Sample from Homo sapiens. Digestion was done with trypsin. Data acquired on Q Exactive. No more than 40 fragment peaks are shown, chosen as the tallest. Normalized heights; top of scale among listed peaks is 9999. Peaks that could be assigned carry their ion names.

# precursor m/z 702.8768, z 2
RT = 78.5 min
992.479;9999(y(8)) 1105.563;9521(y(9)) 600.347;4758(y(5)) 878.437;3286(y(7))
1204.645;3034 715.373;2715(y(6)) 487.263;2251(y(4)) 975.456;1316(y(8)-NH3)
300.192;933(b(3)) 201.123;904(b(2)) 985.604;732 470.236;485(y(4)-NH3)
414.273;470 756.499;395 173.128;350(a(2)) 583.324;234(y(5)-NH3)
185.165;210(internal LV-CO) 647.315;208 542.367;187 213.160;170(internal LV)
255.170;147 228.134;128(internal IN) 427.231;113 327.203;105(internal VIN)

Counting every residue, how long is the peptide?
12 residues in total.

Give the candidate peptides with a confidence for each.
{"SLVINYDLPTNR": 0.99}

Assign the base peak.
m/z 992.479: y(8), the last 8 residues (NYDLPTNR), charge 1+.

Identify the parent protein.
Eukaryotic initiation factor 4A-I (EIF4A1, P60842), residues 342 to 353; the same sequence is also encoded elsewhere (other genes: 1).

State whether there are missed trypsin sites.
None.